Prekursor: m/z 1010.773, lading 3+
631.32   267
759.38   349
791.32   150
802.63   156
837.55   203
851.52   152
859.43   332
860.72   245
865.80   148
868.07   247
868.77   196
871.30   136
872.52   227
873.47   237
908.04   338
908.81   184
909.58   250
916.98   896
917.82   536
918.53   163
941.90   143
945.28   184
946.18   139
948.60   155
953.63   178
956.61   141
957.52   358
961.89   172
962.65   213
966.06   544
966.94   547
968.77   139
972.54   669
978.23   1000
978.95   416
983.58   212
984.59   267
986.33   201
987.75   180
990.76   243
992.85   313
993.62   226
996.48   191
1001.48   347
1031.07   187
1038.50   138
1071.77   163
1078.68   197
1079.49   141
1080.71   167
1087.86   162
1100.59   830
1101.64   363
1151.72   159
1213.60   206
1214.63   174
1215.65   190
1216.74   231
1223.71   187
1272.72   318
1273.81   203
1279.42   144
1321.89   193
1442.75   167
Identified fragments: 631.32 y5 | 759.38 y6 +Q | 872.52 y7 +L | 1001.48 y8 +E | 1100.59 y9 +V | 1213.60 y10 +I | 909.58 b15²⁺ | 966.06 b16²⁺ +I | 1442.75 b24²⁺ | 791.32 b7-NH3 | 916.98 b16-H3PO4²⁺ | 1031.07 b18-H3PO4²⁺ | 1151.72 b20-H3PO4²⁺ | 1272.72 b22-H3PO4²⁺ | 978.23 parent-H3PO4³⁺ | 1101.64 y9 13C | 1214.63 y10 13C
Ranked matches:
#1 RLSNGS(ph)IDS(ph)TDDTS(ph)QIVELQELLEK (confidence 0.10)
#2 RLS(ph)NGSIDS(ph)TDDTS(ph)QIVELQELLEK (confidence 0.05)
#3 RLS(ph)NGS(ph)IDSTDDTS(ph)QIVELQELLEK (confidence 0.05)
#4 RLS(ph)NGS(ph)IDS(ph)TDDTSQIVELQELLEK (confidence 0.05)
#5 something unlisted (confidence 0.75)
Too few site-determining ions to place the modification firmly.

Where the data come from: Sample from Mus musculus. Sample details: material: hippocampus; time: 9 months of age; extract: TiO2-enriched phosphopeptides. Digested with trypsin. Acquisition details: instrument LTQ Orbitrap Elite, fragmentation CID. Fragment m/z values are accurate only to about 0.5.